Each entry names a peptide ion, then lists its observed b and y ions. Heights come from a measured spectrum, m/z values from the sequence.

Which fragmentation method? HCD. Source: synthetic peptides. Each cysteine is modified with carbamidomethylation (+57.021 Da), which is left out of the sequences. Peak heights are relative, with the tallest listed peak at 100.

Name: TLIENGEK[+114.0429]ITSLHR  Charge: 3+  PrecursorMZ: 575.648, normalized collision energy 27
```text
175.119=9 y(1);
215.139=100 b(2);
307.174=3 y(5)^2+;
312.178=12 y(2);
328.223=8 b(3);
425.262=8 y(3);
457.266=4 b(4);
484.785=8 y(7)^2+;
500.259=1 b(8)^2+;
512.294=20 y(4);
549.307=3 y(8)^2+;
577.817=18 y(9)^2+;
613.342=48 y(5);
634.839=54 y(10)^2+;
699.360=90 y(11)^2+;
726.426=25 y(6);
757.373=5 b(7);
968.564=7 y(7);
999.511=5 b(8);
1097.606=2 y(8);
1154.628=4 y(9);
1268.671=3 y(10)
```

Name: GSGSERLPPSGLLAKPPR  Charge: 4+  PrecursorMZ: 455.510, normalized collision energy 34
```text
145.061=25 b(2);
175.119=22 y(1);
185.116=4 y(3)^2+;
249.163=6 y(4)^2+;
272.172=11 y(2);
284.682=6 y(5)^2+;
341.224=16 y(6)^2+;
344.175=1 b(7)^2+;
369.224=100 y(3);
378.233=9 y(11)^3+;
392.701=6 b(8)^2+;
397.766=4 y(7)^2+;
426.277=6 y(8)^2+;
441.227=9 b(9)^2+;
467.961=3 y(13)^3+;
469.793=14 y(9)^2+;
484.272=3 b(15)^3+;
497.319=40 y(4);
510.975=6 y(14)^3+;
513.254=2 b(11)^2+;
518.319=61 y(10)^2+;
539.986=15 y(15)^3+;
558.993=52 y(16)^3+;
566.846=40 y(11)^2+;
568.357=88 y(5);
574.258=19 b(6);
588.004=2 y(17)^3+;
681.441=44 y(6);
687.342=13 b(7);
794.525=2 y(7);
851.546=10 y(8);
881.448=25 b(9);
938.578=12 y(9);
968.480=2 b(10);
1035.631=6 y(10)
```

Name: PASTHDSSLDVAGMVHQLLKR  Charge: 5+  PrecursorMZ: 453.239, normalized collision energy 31
```text
169.097=7 b(2);
175.119=15 y(1);
247.622=1 b(5)^2+;
256.129=1 b(3);
298.527=1 y(7)^3+;
303.214=6 y(2);
305.135=5 b(6)^2+;
329.224=1 y(5)^2+;
342.208=2 y(8)^3+;
348.651=6 b(7)^2+;
361.215=5 y(9)^3+;
384.894=3 y(10)^3+;
392.167=15 b(8)^2+;
397.753=39 y(6)^2+;
416.298=7 y(3);
447.288=23 y(7)^2+;
448.709=6 b(9)^2+;
494.236=2 b(5);
506.223=100 b(10)^2+;
512.808=9 y(8)^2+;
529.382=16 y(4);
541.319=74 y(9)^2+;
555.757=2 b(11)^2+;
576.837=44 y(10)^2+;
609.263=5 b(6);
626.371=4 y(11)^2+;
657.441=31 y(5);
683.885=2 y(12)^2+;
696.295=2 b(7);
783.327=8 b(8);
794.500=25 y(6);
893.568=5 y(7);
896.411=2 b(9);
1011.438=21 b(10)
```

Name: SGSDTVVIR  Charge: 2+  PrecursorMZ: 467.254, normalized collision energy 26
```text
145.061=63 b(2);
175.119=29 y(1);
232.093=30 b(3);
288.203=29 y(2);
294.197=4 y(5)^2+;
347.120=26 b(4);
387.271=93 y(3);
395.227=10 y(7)^2+;
423.738=4 y(8)^2+;
448.167=17 b(5);
486.340=84 y(4);
547.236=9 b(6);
587.388=100 y(5);
646.304=5 b(7);
702.414=89 y(6);
759.388=2 b(8);
789.446=84 y(7);
846.468=27 y(8)
```

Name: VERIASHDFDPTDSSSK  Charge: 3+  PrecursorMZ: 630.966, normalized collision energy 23
```text
147.113=1 y(1);
234.145=2 y(2);
361.172=5 y(7)^2+;
397.219=11 b(7)^2+;
408.209=14 y(4);
454.733=45 b(8)^2+;
523.236=1 y(5);
528.267=23 b(9)^2+;
569.341=1 b(5);
585.781=100 b(10)^2+;
618.262=4 y(11)^2+;
624.284=2 y(6);
634.307=1 b(11)^2+;
656.373=2 b(6);
661.778=1 y(12)^2+;
721.336=51 y(7);
742.344=25 b(13)^2+;
793.432=2 b(7);
829.376=2 b(15)^2+;
836.363=15 y(8);
872.892=3 b(16)^2+;
983.432=14 y(9);
1098.459=9 y(10);
1170.554=3 b(10)
```

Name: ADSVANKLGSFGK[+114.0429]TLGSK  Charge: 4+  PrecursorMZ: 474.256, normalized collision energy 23
```text
147.113=3 y(1);
187.071=35 b(2);
234.145=3 y(2);
274.103=7 b(3);
291.166=11 y(3);
373.172=3 b(4);
374.222=3 y(6)^2+;
400.219=1 b(8)^2+;
402.732=7 y(7)^2+;
404.250=6 y(4);
444.209=1 b(5);
446.258=3 y(12)^3+;
472.246=1 b(10)^2+;
476.267=7 y(8)^2+;
484.272=6 y(13)^3+;
505.298=13 y(5);
507.951=65 y(14)^3+;
519.783=5 y(9)^2+;
535.286=2 b(15)^3+;
540.974=23 y(15)^3+;
548.293=15 y(10)^2+;
569.984=100 y(16)^3+;
604.835=7 y(11)^2+;
608.327=44 y(17)^3+;
668.883=5 y(12)^2+;
686.347=2 b(7);
725.904=11 y(13)^2+;
747.436=2 y(6);
761.423=58 y(14)^2+;
804.457=6 y(7);
810.957=4 y(15)^2+
```

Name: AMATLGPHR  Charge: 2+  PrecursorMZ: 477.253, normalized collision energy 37
```text
175.119=50 y(1);
203.085=66 b(2);
233.630=5 y(4)^2+;
274.122=14 b(3);
290.172=5 y(5)^2+;
312.178=4 y(2);
340.696=3 y(6)^2+;
375.170=4 b(4);
376.214=1 y(7)^2+;
409.231=27 y(3);
466.252=100 y(4);
488.254=1 b(5);
579.336=54 y(5);
680.384=53 y(6);
751.421=91 y(7);
882.461=4 y(8)
```

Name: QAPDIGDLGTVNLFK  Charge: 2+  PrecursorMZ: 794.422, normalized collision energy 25
```text
147.113=3 y(1);
200.103=11 b(2);
294.181=4 y(2);
521.308=5 y(4);
525.267=5 b(5);
588.835=1 y(11)^2+;
620.377=2 y(5);
694.875=100 y(13)^2+;
721.424=2 y(6);
730.393=4 y(14)^2+;
778.446=15 y(7);
891.530=9 y(8);
1006.557=6 y(9);
1063.578=34 y(10);
1176.662=6 y(11);
1291.689=2 y(12);
1388.742=26 y(13)
```